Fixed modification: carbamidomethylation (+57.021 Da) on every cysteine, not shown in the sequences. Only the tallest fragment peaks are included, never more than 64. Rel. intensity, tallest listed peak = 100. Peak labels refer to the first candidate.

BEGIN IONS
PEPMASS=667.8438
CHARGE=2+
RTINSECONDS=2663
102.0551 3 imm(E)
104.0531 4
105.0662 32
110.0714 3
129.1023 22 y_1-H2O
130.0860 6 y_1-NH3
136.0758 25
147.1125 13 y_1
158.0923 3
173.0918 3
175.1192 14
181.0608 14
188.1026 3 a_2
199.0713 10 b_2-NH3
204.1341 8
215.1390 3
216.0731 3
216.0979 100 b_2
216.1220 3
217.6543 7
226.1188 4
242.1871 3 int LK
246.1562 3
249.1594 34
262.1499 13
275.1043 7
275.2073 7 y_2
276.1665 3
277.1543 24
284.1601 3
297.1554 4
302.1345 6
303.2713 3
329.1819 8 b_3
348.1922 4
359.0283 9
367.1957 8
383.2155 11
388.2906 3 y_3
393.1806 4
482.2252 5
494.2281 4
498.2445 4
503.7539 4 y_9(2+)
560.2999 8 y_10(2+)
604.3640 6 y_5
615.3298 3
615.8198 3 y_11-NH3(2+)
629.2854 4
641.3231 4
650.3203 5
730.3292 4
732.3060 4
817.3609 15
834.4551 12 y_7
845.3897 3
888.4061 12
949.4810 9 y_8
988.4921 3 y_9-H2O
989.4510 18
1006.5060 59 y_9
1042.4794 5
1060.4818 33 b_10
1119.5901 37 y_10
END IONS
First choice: SQIGN(deam)TESELKK - very strong
Modifications: deamidation on N5 | Formula: C55H95N15O23 | Calculated mass: 1333.6725 Da | Mass error: +0.4 ppm | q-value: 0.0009 | Protein match: Ganglioside-induced differentiation-associated protein 1 (GDAP1, Q8TB36) | Taxon: Homo sapiens | Precursor neutral mass: 1333.673 Da

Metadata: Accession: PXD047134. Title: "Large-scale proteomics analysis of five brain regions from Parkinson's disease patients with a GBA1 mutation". Organism(s): Homo sapiens. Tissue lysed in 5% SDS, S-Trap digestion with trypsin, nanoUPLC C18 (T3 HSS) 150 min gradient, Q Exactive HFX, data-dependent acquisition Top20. Conditions of this sample: material: brain tissue; clinical group: idiopathic Parkinson's disease. Digested with trypsin. Dissociation method: HCD.